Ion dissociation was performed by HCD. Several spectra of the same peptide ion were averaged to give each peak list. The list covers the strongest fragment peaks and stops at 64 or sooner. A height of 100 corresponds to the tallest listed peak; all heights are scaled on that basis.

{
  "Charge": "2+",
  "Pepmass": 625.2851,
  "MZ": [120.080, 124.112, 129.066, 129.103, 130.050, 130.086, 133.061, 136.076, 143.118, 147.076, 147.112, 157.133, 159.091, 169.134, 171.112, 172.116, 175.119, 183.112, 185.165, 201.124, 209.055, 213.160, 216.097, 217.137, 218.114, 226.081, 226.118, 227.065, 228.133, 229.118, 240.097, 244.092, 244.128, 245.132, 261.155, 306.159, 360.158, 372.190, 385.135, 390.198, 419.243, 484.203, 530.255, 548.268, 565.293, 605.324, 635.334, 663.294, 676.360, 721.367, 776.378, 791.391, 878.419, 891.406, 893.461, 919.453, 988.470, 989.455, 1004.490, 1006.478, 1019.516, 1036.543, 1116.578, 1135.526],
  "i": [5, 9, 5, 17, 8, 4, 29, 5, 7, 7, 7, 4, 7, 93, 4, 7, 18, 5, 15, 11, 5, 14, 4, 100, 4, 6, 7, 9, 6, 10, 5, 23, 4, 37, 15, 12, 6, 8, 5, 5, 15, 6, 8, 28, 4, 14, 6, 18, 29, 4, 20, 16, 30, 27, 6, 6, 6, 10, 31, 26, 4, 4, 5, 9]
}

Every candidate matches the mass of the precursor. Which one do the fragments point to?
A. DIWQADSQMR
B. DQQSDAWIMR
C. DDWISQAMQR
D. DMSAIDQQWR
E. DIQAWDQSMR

Answer B: DQQSDAWIMR.

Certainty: 99%
Assigned peaks: immonium W 159.091; y1 175.119; a2 216.097; b2-H2O 226.081; b2-NH3 227.065; b2 244.092; y2 306.159; y3 419.243; y4 605.324; y5 676.360; y6 791.391; y7 878.419; y8-H2O 988.470; y8-NH3 989.455; y8 1006.478